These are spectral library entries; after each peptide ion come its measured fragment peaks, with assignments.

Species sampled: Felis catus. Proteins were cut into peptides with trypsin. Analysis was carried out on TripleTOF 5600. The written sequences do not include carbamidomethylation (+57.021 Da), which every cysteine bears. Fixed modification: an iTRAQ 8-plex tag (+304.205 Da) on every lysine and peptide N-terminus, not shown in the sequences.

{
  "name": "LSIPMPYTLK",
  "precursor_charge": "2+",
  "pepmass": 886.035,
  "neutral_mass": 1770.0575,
  "ions": {"143.112": 17,"145.110": 25,"201.183": 53,"219.198": 37,"257.091": 27,"259.094": 37,"261.129": 16,"304.225": 20,"305.218": 30,"390.304": [20, "a1"],"418.294": [92, "b1"],"451.310": 30,"451.322": [21, "y1"],"451.333": 24,"487.314": [43, "b2-H2O"],"487.334": 29,"505.329": [94, "b2"],"564.394": [24, "y2"],"590.429": [20, "a3"],"600.387": 29,"600.409": [48, "b3-H2O"],"618.418": [100, "b3"],"846.491": [40, "b5"],"874.416": 24,"925.541": [27, "b6-H2O"],"925.586": 27,"926.569": 15,"1134.595": 20,"1153.633": [77, "y7"],"1153.683": 47,"1153.704": 32,"1209.716": 25,"1266.726": [17, "y8"],"1320.741": [21, "b9"],"1322.779": 27,"1353.723": 26,"1353.784": [32, "y9"],"1435.876": 34,"1466.852": 30,"1466.907": 40}
}
Conf.: almost certain, 99%

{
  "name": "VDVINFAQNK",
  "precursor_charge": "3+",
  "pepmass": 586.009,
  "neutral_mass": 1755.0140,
  "ions": {"139.088": 12,"141.094": 12,"143.104": 17,"145.100": 15,"183.152": 10,"201.184": 30,"203.189": 13,"205.190": 14,"219.193": 27,"221.196": 12,"223.205": 11,"305.206": 29,"404.287": [26, "b1"],"418.285": 10,"451.310": 35,"451.325": [29, "y1"],"452.288": 14,"468.280": 9,"519.307": [100, "b2"],"548.343": [9, "y2-NH3"],"563.350": 9,"564.382": 10,"565.362": [40, "y2"],"579.372": 11,"618.349": 14,"618.370": [61, "b3"],"618.392": 34,"618.413": 16,"636.386": 10,"676.397": [11, "y3-NH3"],"679.381": 12,"694.399": 12,"731.447": [21, "b4"],"731.488": 11,"764.474": 11,"765.461": 10,"845.471": 14,"845.498": [29, "b5"],"845.533": 21,"894.474": 17}
}
Conf.: almost certain, 99%

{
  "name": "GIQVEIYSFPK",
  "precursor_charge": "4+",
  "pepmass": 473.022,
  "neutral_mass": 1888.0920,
  "ions": {"136.075": [40, "Y immonium"],"139.087": 12,"141.093": 10,"143.101": 11,"143.112": 9,"145.105": 11,"153.105": 11,"159.089": 10,"183.113": 12,"201.183": 34,"203.184": 12,"205.188": 16,"213.087": 9,"215.137": 12,"219.195": 28,"221.194": 12,"223.201": 11,"229.116": [10, "int. VE"],"305.209": [21, "tag ion"],"361.234": 10,"362.232": [100, "b1"],"374.229": 9,"374.243": 9,"392.246": 17,"404.283": 15,"447.315": [15, "a2"],"447.333": 12,"451.290": 11,"451.317": [73, "y1"],"475.299": 17,"475.318": [33, "b2"],"505.337": 9,"548.365": 43,"548.367": [23, "y2"],"548.387": 19,"603.375": [65, "b3"],"702.422": 11,"702.449": [16, "b4"],"831.479": [41, "b5"],"831.504": 19}
}
Conf.: highly likely, 90%

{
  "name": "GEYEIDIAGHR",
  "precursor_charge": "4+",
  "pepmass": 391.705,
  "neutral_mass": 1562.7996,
  "ions": {"110.073": [26, "H immonium"],"136.075": [100, "Y immonium"],"143.106": 10,"149.025": 10,"153.109": 56,"158.079": 11,"159.104": 9,"160.090": 10,"163.098": 9,"175.118": [31, "y1"],"188.154": 16,"195.091": 18,"197.129": 20,"201.123": 20,"201.182": 16,"203.182": 9,"205.192": 16,"215.136": 10,"221.194": 10,"247.105": 9,"265.121": 11,"266.121": [15, "int. AGH"],"293.114": [11, "int. EY"],"295.159": 9,"305.212": [10, "tag ion"],"352.183": 9,"362.231": [67, "b1"],"369.202": [26, "y3"],"418.285": 9,"423.209": [12, "y4-NH3"],"440.227": 27,"440.244": [31, "y4"],"451.328": 14,"463.284": [23, "a2"],"491.262": 18,"491.286": [18, "b2"],"553.321": [29, "y5"],"668.338": [21, "y6"],"668.362": 17,"781.424": [12, "y7"]}
}
Conf.: almost certain, 99%